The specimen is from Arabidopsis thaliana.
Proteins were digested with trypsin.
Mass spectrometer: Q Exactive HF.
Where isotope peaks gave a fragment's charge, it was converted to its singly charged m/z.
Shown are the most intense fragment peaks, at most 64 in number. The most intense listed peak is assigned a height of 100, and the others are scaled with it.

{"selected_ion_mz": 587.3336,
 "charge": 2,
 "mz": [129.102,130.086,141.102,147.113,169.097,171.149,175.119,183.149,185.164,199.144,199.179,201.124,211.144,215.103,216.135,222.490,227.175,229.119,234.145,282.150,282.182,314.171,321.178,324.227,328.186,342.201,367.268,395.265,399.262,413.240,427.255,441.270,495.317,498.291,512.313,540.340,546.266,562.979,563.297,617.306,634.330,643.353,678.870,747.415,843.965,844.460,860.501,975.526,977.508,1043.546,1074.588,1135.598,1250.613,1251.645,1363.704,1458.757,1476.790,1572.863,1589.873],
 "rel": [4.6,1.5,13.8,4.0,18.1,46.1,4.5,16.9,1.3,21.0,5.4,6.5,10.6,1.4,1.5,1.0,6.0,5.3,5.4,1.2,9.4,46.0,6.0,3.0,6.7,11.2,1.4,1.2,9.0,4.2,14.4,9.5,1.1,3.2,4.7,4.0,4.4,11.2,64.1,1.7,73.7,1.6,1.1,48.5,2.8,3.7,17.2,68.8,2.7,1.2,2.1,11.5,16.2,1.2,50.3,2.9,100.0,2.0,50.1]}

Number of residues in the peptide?
10 residues.

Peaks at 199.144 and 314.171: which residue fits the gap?
It works out to 115.027, which fits aspartate (D) (residue mass 115.027).

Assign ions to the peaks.
| m/z | ion |
|---|---|
| 141.10 | int(AP-CO) |
| 169.10 | int(AP) |
| 171.15 | a2 |
| 175.12 | y1 |
| 199.14 | b2 |
| 199.18 | int(LL-CO) |
| 201.12 | int(DL-CO) |
| 215.10 | int(VD) |
| 227.18 | int(LL) |
| 229.12 | int(DL) |
| 282.18 | int(LAP) |
| 314.17 | b3 |
| 328.19 | int(VDL) |
| 342.20 | int(DLL) |
| 395.27 | int(LLAP) |
| 399.26 | a4 |
| 413.24 | int(DLLA) |
| 427.26 | b4 |
| 441.27 | int(VDLL) |
| 540.34 | b5 |
| 546.27 | y4-NH3 |
| 563.30 | y4 |
| 617.31 | y5-NH3 |
| 634.33 | y5 |
| 747.42 | y6 |
| 860.50 | y7 |
| 975.53 | y8 |
| 1074.59 | y9 |

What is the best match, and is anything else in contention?
VVDLLAPYQR [99%]

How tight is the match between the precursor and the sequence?
From the calculated m/z, 587.3350, an error of -2.3 ppm follows.

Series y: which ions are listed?
y1, y4, y5, y6, y7, y8 and y9.